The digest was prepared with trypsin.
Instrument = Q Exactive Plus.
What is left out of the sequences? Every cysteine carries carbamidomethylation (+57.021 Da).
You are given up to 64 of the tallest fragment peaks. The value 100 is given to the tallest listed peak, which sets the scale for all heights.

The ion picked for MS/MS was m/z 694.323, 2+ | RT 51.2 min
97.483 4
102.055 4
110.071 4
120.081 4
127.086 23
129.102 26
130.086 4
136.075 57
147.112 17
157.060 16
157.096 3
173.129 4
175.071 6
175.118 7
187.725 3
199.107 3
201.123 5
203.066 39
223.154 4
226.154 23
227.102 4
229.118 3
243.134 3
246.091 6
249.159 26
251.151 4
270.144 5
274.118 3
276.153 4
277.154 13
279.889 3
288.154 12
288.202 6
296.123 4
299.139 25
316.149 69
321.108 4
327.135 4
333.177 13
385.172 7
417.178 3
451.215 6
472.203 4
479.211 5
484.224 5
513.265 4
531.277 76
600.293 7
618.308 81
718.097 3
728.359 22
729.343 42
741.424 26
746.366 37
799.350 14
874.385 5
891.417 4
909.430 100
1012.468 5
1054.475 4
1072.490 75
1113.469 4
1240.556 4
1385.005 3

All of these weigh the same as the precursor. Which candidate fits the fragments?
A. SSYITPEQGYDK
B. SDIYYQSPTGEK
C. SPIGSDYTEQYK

SDIYYQSPTGEK, listed as B.

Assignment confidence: 99%
Fragment ions:
102.055: imm E
129.102: y1-H2O
130.086: y1-NH3
136.075: imm Y
147.112: y1
175.071: a2
199.107: internal PT
201.123: internal DI-CO
203.066: b2
229.118: internal DI
249.159: internal IY-CO
276.153: y2
277.154: internal IY
288.154: a3
299.139: internal YY-CO
316.149: b3
327.135: internal YY
333.177: y3
385.172: internal PTGE
451.215: a4
479.211: b4
513.265: y5-H2O
531.277: y5
600.293: y6-H2O
618.308: y6
728.359: y7-H2O
729.343: y7-NH3
746.366: y7
891.417: y8-H2O
909.430: y8
1054.475: y9-H2O
1072.490: y9